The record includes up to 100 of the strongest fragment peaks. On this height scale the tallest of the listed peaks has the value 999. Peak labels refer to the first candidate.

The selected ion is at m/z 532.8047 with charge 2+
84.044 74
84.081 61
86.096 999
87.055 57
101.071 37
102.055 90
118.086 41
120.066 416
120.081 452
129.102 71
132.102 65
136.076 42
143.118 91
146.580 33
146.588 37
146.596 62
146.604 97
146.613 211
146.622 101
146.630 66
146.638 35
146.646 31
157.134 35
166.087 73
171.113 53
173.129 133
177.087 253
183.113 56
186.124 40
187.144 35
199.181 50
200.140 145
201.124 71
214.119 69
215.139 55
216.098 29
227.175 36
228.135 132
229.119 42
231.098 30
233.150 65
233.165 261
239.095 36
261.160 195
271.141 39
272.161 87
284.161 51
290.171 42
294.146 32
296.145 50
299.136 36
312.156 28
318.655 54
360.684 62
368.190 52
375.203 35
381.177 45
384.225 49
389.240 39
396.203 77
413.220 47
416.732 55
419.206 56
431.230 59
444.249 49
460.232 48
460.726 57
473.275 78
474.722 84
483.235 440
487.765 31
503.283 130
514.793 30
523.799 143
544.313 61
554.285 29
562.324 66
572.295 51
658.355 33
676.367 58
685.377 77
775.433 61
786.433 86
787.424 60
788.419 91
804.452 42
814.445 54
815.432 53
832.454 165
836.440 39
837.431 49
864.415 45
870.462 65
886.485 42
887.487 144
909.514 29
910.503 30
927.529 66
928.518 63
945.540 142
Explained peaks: 120.066 -> y1 | 233.150 -> y2 | 290.171 -> y3 | 389.240 -> y4 | 503.283 -> y5 | 804.452 -> y8 | 261.160 -> b2 | 562.324 -> b5 | 676.367 -> b6 | 775.433 -> b7 | 832.454 -> b8 | 945.540 -> b9 | 102.055 -> y1-18 | 215.139 -> y2-18 | 272.161 -> y3-18 | 786.433 -> y8-18 | 787.424 -> y8-17 | 431.230 -> b4-18 | 544.313 -> b5-18 | 658.355 -> b6-18 | 814.445 -> b8-18 | 815.432 -> b8-17 | 927.529 -> b9-18 | 928.518 -> b9-17 | 233.165 -> a2 | 523.799 -> prec-18(2+) | 143.118 -> internal GL-28 | 171.113 -> internal GL | 173.129 -> internal LS-28 | 183.113 -> internal LS-18 | 186.124 -> internal NV-28 | 200.140 -> internal IN-28 | 201.124 -> internal LS | 214.119 -> internal NV | 228.135 -> internal IN | 271.141 -> internal NVG | 384.225 -> internal INVG | 86.096 -> imm. L/I | 87.055 -> imm. N | 120.081 -> imm. F
Assignment: FLSTINVGLT (prob. 99%)
Modified residues: none; Calculated monoisotopic mass: 1063.5914 Da; Error: +3.3 ppm; Cleavages seen: 6 of 9; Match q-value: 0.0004; Protein's organism: Homo sapiens; Neutral mass: 1063.595 Da; Order not shown by the fragments: F1-L2, S3-I5

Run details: The specimen is from Homo sapiens. Conditions of this sample: run type: fraction series; strain: SK-N-MC expressing HLA-A*02:01; material: cells; health: Ewing sarcoma; treatment: interferon gamma; dose: 100 IU/mL; time: 24 h; extract: HLA class I peptides (bb7.2 immunoprecipitation); fraction: 4. The experiment did not involve protease digestion of the sample. Recorded with HCD fragmentation (instrument: Orbitrap Fusion).